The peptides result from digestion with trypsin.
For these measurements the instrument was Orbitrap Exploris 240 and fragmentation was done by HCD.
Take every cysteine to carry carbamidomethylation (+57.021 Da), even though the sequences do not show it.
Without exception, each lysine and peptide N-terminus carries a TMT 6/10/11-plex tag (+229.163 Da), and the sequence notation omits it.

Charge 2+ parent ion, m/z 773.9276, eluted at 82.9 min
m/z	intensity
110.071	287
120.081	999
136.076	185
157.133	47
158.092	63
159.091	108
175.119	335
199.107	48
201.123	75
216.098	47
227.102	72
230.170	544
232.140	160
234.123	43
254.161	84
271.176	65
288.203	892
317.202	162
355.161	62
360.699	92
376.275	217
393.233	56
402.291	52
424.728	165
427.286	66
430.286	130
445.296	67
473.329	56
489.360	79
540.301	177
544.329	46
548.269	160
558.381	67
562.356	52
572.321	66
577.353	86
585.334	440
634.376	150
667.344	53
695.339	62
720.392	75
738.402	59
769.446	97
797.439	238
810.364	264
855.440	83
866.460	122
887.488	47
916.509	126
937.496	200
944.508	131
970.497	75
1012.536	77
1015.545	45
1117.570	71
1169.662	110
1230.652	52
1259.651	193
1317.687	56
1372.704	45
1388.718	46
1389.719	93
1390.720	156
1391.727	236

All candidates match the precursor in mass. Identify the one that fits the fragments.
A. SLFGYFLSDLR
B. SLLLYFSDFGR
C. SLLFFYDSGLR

A fits best. Ion types: b and y; matched: 12 for A, 6 for B and 7 for C.

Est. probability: 0.99
Identified fragments: imm F 120.081, imm Y 136.076, y1-NH3+ 158.092, y1+ 175.119, internal-LS 201.123, tag ion 230.170, y2-NH3+ 271.176, y2+ 288.203, b1+ 317.202, a2+ 402.291, b2+ 430.286, b3+ 577.353, y5-H2O+ 585.334, b4+ 634.376, a5+ 769.446, b5+ 797.439, a6+ 916.509, b6+ 944.508, y8+ 970.497, y9+ 1117.570, y10+ 1230.652, b9+ 1259.651